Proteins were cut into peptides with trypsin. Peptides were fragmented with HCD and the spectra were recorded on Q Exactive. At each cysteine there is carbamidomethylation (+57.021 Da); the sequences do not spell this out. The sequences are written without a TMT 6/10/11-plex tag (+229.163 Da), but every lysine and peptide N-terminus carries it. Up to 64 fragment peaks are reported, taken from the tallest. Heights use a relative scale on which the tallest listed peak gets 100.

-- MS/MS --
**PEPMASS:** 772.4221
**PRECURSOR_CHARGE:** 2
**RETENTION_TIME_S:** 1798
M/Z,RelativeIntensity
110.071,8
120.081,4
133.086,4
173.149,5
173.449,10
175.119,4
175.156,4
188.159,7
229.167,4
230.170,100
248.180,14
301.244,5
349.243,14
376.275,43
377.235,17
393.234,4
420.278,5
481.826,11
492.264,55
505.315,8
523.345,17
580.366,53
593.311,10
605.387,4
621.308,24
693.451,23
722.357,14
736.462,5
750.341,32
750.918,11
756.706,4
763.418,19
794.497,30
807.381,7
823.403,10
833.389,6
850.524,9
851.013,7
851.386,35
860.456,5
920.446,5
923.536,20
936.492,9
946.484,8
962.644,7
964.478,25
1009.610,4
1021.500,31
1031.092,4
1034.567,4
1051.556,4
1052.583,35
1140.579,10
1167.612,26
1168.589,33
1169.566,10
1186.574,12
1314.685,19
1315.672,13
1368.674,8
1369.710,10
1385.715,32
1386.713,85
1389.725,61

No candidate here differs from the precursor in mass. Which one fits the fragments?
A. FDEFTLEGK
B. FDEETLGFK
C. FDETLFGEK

Answer B: FDEETLGFK.

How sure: 99%
Assigned peaks:
120.081,F immonium
230.170,cleaved tag
349.243,a1
376.275,y1
377.235,b1
492.264,b2
523.345,y2
580.366,y3
593.311,a3
621.308,b3
693.451,y4
722.357,a4
750.341,b4
763.418,parent-H2O++
794.497,y5
823.403,a5
833.389,b5-H2O
851.386,b5
923.536,y6
936.492,a6
946.484,b6-H2O
964.478,b6
1021.500,b7
1034.567,y7-H2O
1052.583,y7
1140.579,a8
1167.612,y8
1168.589,b8